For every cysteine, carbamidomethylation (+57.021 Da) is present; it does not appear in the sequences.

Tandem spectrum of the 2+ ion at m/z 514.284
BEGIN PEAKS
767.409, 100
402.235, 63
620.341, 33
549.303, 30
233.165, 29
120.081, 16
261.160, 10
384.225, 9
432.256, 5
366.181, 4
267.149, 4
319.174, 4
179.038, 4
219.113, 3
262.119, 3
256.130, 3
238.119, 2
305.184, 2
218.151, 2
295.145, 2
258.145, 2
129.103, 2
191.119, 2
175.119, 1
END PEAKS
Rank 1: LFFAFPSAK [99%]
Calculated monoisotopic mass: 1026.5539 Da | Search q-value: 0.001 | From protein: All-trans-retinol 13,14-reductase (RETSAT, Q6NUM9) | Location: 438-446 | Neutral mass: 1026.553 Da | Residues whose order the peaks leave open: L1-F2, A8-K9
Interpreted peaks: {"218.151": "y2", "305.184": "y3", "402.235": "y4", "549.303": "y5", "620.341": "y6", "767.409": "y7", "261.160": "b2", "129.103": "y1-18", "384.225": "y4-18", "233.165": "a2", "191.119": "FA-28 internal", "219.113": "FA internal", "238.119": "PSA-18 internal", "256.130": "PSA internal", "267.149": "FF-28 internal", "295.145": "FF internal", "366.181": "FFA internal", "120.081": "immonium F"}

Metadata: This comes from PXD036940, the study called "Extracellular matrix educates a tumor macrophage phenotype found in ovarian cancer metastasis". The sample comes from Homo sapiens. Recorded for this sample: clinical group: ovarian cancer metastasis; extract: ECM enrichment, urea solubilization, trypsin digest. The protein sample was treated with trypsin for digestion. Acquired on Q Exactive.